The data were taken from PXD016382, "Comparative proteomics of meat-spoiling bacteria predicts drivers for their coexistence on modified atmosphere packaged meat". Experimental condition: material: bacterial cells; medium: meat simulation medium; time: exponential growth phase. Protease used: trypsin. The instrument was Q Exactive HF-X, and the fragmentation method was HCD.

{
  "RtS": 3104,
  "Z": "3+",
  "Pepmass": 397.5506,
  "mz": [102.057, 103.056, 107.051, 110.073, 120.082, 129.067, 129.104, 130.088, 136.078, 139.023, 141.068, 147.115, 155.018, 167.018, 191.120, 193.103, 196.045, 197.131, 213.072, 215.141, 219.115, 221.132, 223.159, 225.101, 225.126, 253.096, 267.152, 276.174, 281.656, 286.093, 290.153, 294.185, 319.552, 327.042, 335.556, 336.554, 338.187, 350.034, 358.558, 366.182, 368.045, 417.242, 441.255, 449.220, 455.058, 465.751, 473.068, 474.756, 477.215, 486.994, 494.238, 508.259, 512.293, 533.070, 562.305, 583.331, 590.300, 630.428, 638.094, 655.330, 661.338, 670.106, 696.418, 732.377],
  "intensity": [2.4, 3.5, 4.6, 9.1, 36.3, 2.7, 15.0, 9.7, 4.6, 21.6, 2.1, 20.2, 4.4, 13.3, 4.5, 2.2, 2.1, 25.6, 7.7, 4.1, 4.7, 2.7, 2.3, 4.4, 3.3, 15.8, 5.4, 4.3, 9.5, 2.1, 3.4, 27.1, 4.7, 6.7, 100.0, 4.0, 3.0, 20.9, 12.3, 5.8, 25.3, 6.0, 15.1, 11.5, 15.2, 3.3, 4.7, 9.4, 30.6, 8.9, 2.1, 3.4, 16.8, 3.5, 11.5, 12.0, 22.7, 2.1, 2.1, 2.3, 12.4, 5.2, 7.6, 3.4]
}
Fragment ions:
147.12,y1 +K
294.19,y2 +F
441.26,y3 +F
221.13,y3++
512.29,y4 +A
583.33,y5 +A
696.42,y6 +I
417.24,y7++ +H
474.76,y8++ +D
129.10,y1-H2O
130.09,y1-NH3
276.17,y2-H2O
465.75,y8-H2O++
225.13,b2-H2O
477.22,b4-H2O
590.30,b5-H2O
661.34,b6-H2O
732.38,b7-H2O
102.06,a1
215.14,a2
290.15,int. AAF
366.18,int. LDH
110.07,imm. H
120.08,imm. F
ID: ELDHIAAFFK - 0.99
PTMs: none | Elemental formula: C57H83N13O15 | Calculated monoisotopic mass: 1189.6132 Da | Error: +14.1 ppm | Intensity explained: 42% | Backbone bonds with an ion: 8 of 9 | Protein match: Xylose isomerase (xylA, A0AB35FZT3) | Position in protein: 207-216 | Organism: Leuconostoc gelidum | Residues the ladder does not order: E1-L2